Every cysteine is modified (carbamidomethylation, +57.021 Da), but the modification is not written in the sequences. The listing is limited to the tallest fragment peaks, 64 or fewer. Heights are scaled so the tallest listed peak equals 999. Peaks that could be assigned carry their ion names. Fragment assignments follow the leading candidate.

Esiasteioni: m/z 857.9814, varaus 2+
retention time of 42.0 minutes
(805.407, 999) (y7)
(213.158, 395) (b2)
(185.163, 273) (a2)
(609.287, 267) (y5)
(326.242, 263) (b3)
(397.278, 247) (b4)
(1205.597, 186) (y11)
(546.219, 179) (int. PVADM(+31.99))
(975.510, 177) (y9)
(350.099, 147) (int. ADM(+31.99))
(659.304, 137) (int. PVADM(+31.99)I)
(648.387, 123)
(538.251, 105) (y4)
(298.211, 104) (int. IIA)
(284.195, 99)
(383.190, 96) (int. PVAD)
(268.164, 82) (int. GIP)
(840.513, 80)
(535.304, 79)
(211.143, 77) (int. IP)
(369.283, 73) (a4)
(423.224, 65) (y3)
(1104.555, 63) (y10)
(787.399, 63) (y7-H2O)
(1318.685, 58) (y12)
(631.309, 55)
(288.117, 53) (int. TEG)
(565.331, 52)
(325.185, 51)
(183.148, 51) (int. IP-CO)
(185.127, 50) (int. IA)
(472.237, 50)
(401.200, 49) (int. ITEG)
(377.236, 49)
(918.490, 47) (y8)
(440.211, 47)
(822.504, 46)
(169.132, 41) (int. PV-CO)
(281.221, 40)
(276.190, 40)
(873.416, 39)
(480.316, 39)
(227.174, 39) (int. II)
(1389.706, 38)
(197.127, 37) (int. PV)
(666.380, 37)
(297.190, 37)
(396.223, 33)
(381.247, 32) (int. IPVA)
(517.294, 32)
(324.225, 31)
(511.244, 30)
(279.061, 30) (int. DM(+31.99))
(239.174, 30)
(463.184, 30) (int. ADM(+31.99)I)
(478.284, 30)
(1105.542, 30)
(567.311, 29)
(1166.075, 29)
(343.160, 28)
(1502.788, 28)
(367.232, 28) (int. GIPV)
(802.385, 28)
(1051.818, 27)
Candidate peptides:
1. VIIAITEGIPVADM(+31.99)IK, highly likely
PTMs: dioxidation on M14 | Molecular formula: C77H135N17O24S | Explained intensity: 77% | Backbone bonds with an ion: 11 of 15 | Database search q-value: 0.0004 | Organism: Flavobacterium johnsoniae | Neutral mass: 1713.948 Da | Order not shown by the fragments: V1-I2, P10-V11, M14-K16

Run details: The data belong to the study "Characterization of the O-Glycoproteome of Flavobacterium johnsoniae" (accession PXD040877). The specimen is from Flavobacterium johnsoniae UW101. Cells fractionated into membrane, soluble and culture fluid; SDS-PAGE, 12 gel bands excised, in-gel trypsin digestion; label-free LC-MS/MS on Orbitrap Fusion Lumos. The sample: strain: UW101; material: soluble fraction; extract: SDS-PAGE gel bands, trypsin digest. The protein sample was treated with trypsin for digestion. Measurements were performed with Orbitrap Fusion Lumos as the instrument.